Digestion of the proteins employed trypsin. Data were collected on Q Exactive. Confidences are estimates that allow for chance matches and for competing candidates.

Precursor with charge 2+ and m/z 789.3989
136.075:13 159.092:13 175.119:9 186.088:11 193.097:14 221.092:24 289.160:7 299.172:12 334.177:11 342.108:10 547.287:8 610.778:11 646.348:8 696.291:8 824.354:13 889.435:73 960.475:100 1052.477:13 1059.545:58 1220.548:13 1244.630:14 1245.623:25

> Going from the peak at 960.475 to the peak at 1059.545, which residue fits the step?
Observed 99.070, residue mass 99.068, matched to valine (V).

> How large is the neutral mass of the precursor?
That works out to 1576.783 Da: (m/z − 1.00728) × 2.

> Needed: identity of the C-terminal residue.
It is arginine (R).

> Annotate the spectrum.
175.119 (y1 +R), 547.287 (y5), 646.348 (y6 +V), 889.435 (y9 +GAD), 960.475 (y10 +A), 1059.545 (y11 +V), 1244.630 (y13 +GQ), 221.092 (b2 +GY), 334.177 (b3 +L), 193.097 (a2), 186.088 (internal-GQ), 299.172 (internal-LGQ), 136.075 (imm(Y))

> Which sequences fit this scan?
GYLGQVAGADVAEATR
Estimated confidence: firm
Probably co-isolated: WGDPADLQDYEGGR, charge 2, m/z 789.85; its peaks: 289.160 (y3), 696.291 (y6), 824.354 (y7), 1220.548 (y11)